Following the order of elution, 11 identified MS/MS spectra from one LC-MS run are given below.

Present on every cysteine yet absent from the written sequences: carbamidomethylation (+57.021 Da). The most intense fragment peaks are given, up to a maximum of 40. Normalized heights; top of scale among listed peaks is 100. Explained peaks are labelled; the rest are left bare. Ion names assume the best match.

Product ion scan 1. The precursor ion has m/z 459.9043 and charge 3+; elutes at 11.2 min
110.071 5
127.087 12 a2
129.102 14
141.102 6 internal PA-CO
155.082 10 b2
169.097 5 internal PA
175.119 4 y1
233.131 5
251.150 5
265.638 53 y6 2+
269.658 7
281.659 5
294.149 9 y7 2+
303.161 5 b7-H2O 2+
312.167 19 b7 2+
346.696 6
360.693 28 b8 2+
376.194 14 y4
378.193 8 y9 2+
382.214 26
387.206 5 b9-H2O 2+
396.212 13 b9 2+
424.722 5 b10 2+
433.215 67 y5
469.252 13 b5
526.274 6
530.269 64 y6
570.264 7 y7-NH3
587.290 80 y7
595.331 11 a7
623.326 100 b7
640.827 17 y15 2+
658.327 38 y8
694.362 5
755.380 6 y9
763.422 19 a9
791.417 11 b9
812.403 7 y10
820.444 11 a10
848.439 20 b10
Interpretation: PGRTGPGPAGPGGGSR
Chance of being right: 0.99
Formula: C56H92N22O19 | Mass error: +0.1 ppm | Share of listed intensity explained: 89%

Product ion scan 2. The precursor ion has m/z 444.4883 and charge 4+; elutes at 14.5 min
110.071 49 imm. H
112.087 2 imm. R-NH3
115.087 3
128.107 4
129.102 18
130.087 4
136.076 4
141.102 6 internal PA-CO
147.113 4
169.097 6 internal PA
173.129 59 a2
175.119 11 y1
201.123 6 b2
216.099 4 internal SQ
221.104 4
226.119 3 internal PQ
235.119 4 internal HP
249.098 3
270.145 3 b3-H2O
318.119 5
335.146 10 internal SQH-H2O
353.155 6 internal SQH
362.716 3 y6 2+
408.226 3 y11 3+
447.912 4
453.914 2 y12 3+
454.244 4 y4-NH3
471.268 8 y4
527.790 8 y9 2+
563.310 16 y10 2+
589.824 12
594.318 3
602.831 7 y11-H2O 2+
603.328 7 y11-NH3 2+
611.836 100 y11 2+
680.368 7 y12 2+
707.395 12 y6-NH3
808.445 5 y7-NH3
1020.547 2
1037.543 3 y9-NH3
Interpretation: SLSQHPATQTPRPQAR
Chance of being right: 0.99
Formula: C74H123N27O24 | Mass error: +0.4 ppm | Share of listed intensity explained: 83%

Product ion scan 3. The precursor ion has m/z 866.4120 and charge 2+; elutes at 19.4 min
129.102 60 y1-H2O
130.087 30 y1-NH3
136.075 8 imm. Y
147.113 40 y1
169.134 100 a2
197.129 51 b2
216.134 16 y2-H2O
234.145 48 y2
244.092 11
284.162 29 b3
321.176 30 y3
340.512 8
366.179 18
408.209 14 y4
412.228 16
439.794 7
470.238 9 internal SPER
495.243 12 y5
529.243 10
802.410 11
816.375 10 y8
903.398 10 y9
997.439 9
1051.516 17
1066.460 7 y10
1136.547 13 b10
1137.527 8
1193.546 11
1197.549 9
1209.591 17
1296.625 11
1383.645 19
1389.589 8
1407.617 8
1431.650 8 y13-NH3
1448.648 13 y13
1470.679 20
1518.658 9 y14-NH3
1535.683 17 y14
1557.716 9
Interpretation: PVSPERYSYGTSSSSK
Chance of being right: 0.99
Formula: C74H114N20O28 | Mass error: -1.0 ppm | Share of listed intensity explained: 70%

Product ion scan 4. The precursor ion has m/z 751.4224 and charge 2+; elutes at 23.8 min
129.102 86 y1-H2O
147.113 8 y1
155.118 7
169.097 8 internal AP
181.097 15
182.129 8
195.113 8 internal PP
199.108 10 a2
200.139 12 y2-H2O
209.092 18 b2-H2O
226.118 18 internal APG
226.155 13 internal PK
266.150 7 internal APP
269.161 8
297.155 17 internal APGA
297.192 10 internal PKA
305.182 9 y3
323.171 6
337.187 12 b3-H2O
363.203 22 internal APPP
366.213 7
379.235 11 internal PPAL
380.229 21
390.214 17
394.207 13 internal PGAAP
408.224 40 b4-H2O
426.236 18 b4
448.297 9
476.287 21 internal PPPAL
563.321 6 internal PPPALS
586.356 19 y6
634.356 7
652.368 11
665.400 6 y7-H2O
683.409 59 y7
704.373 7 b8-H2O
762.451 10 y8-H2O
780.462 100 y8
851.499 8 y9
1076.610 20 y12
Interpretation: EPKAPGAAPPPALSAK
Chance of being right: 0.90
Formula: C68H112N18O20 | Mass error: +0.1 ppm | Share of listed intensity explained: 84%

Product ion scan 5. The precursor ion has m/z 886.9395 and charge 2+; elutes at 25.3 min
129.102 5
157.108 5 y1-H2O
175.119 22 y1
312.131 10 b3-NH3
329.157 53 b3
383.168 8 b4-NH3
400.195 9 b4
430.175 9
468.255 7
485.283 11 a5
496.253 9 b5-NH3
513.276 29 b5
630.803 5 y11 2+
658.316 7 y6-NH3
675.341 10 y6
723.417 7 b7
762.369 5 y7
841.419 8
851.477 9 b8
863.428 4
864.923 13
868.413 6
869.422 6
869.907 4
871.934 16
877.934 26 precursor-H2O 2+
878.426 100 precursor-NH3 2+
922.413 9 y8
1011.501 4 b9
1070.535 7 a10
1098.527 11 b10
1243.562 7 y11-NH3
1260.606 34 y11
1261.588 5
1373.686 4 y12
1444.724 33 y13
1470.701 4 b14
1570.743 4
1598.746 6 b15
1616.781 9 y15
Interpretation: RGDALPLQCSPTSSQR
Chance of being right: 0.99
Formula: C71H121N25O26S | Mass error: +0.5 ppm | Share of listed intensity explained: 84%

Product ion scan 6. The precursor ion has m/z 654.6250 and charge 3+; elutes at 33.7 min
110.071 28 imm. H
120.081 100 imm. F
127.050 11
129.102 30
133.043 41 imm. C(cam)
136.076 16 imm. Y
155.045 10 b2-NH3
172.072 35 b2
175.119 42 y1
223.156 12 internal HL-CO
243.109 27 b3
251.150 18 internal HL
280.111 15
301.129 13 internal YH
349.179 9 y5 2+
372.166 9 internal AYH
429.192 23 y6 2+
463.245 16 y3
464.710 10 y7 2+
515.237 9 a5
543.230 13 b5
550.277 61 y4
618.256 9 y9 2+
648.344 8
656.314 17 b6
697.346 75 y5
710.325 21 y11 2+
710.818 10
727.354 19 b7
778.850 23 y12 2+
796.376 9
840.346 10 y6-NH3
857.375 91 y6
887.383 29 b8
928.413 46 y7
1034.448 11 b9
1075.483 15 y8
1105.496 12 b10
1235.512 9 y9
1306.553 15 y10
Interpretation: GNAYHLACFACFSCKR
Chance of being right: 0.99
Formula: C84H124N26O23S3 | Mass error: +1.9 ppm | Share of listed intensity explained: 91%

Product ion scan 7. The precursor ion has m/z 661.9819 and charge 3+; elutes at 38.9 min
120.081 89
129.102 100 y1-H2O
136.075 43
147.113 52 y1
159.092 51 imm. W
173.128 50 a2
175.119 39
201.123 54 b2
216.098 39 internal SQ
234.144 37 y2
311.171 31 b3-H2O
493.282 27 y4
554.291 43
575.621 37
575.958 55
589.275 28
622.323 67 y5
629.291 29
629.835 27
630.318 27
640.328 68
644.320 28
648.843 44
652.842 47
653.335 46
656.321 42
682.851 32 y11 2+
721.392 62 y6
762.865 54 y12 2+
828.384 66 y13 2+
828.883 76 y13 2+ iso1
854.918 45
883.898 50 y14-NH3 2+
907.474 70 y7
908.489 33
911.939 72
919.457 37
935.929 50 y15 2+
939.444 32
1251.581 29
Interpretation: LSQMCLNTEWVEMKSK
Chance of being right: 0.99
Formula: C84H138N22O27S3 | Mass error: -1.3 ppm | Share of listed intensity explained: 51%

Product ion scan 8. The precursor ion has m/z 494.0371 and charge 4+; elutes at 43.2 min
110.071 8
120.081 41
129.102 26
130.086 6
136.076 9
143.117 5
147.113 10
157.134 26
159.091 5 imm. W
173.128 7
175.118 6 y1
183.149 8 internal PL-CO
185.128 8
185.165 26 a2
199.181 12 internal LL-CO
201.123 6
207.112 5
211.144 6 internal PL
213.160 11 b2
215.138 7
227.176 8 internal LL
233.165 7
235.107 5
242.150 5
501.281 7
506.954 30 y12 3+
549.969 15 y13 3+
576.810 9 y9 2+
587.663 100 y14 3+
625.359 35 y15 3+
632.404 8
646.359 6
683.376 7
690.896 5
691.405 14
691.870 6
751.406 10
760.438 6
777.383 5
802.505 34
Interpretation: VLLEPLRPWACPRLPR
Chance of being right: 0.90
Formula: C91H149N27O20S | Mass error: +0.0 ppm | Share of listed intensity explained: 48%

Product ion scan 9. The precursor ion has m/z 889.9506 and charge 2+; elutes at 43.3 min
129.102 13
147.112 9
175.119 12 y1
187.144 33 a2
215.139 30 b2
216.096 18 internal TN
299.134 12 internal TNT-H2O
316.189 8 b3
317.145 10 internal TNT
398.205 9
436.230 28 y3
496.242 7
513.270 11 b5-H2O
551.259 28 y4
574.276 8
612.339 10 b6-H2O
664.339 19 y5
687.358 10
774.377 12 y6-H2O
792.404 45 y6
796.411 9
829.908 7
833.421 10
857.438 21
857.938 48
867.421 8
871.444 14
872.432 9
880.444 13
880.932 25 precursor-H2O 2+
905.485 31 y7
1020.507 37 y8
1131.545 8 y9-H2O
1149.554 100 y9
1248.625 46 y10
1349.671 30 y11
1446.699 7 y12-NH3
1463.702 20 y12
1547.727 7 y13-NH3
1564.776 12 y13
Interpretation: TLTNTVEDIQIDNFR
Chance of being right: 0.99
Formula: C76H123N21O28 | Mass error: +1.1 ppm | Share of listed intensity explained: 76%

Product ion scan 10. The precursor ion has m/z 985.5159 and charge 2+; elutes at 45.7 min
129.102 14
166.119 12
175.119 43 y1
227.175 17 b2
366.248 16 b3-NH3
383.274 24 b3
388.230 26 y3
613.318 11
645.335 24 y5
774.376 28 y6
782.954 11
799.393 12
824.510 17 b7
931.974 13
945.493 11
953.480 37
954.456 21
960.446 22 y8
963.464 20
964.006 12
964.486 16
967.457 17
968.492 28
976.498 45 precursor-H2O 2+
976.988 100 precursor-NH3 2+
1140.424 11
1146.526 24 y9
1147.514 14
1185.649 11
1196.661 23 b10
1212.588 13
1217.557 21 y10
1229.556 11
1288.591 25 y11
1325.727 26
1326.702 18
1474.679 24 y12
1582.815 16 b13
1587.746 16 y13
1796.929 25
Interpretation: ILRLWAAWGEEQENVR
Chance of being right: 0.99
Formula: C89H136N26O25 | Mass error: +0.1 ppm | Share of listed intensity explained: 58%

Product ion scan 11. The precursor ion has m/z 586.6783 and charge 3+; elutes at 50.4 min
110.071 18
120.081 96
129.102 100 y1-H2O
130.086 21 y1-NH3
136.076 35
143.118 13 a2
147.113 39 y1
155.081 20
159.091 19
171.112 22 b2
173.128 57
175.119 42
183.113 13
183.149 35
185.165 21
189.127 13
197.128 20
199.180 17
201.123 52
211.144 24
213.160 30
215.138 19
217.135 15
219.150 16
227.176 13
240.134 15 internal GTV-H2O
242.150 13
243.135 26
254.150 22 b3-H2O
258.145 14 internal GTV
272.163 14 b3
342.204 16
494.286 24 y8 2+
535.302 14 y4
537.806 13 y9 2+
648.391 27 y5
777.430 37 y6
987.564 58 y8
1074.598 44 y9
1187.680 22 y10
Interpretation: LGTVTVISPLELMRTK
Chance of being right: 0.99
Formula: C78H140N20O23S | Mass error: +0.6 ppm | Share of listed intensity explained: 44%

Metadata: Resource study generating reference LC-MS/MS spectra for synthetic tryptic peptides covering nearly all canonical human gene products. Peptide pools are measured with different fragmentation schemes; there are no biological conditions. Experimental condition: run type: standard. Fragmentation type: HCD. These are synthetic peptides, not a digest.